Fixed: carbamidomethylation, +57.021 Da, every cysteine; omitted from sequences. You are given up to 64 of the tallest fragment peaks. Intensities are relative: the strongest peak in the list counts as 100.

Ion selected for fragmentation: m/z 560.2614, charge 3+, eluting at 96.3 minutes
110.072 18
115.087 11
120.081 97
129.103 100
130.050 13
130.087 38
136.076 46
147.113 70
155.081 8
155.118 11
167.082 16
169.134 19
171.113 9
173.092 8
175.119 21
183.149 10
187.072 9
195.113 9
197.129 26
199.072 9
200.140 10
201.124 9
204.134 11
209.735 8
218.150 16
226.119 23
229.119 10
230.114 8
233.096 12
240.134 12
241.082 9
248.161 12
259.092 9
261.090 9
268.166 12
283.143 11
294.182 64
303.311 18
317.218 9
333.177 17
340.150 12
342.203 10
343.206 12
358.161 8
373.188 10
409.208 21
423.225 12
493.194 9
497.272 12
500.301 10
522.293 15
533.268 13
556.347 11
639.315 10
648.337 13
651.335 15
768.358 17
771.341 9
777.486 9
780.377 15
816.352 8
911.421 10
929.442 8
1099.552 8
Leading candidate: KFYEAEMEELDFK (0.99)
Modifications: none
Formula: C77H111N15O25S
Calculated monoisotopic mass: 1677.7596 Da
Error: +1.6 ppm
Bond coverage: 8 of 12
Observed mass: 1677.762 Da
Order not shown by the fragments: K1-A5
Annotation:
110.072 18 ?
115.087 11 ?
120.081 97 imm F
129.103 100 y1-H2O
130.050 13 ?
130.087 38 y1-NH3
136.076 46 imm Y
147.113 70 y1
155.081 8 ?
155.118 11 ?
167.082 16 ?
169.134 19 ?
171.113 9 ?
173.092 8 ?
175.119 21 ?
183.149 10 ?
187.072 9 ?
195.113 9 ?
197.129 26 ?
199.072 9 ?
200.140 10 ?
201.124 9 ?
204.134 11 ?
209.735 8 ?
218.150 16 ?
226.119 23 ?
229.119 10 ?
230.114 8 ?
233.096 12 ?
240.134 12 ?
241.082 9 ?
248.161 12 ?
259.092 9 ?
261.090 9 ?
268.166 12 ?
283.143 11 ?
294.182 64 y2
303.311 18 ?
317.218 9 ?
333.177 17 ?
340.150 12 ELD-H2O internal
342.203 10 ?
343.206 12 ?
358.161 8 ELD internal
373.188 10 ?
409.208 21 y3
423.225 12 ?
493.194 9 YEAE internal
497.272 12 ?
500.301 10 ?
522.293 15 y4
533.268 13 ?
556.347 11 ?
639.315 10 b5
648.337 13 ?
651.335 15 y5
768.358 17 b6
771.341 9 ?
777.486 9 ?
780.377 15 y6
816.352 8 ?
911.421 10 y7
929.442 8 ?
1099.552 8 ?

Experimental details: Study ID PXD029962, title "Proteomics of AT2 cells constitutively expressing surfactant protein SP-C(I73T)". The sample was prepared from Mus musculus. Recorded for this sample: strain: C57BL/6J; material: isolated lung alveolar type 2 cells; genotype: Sftpc I73T knock-in with Emc3 deletion in AT2 cells (I73T/CreERT;Emc3 flox/flox). Digestion protease: trypsin. Mass spectrometer Q Exactive HF, fragmentation HCD.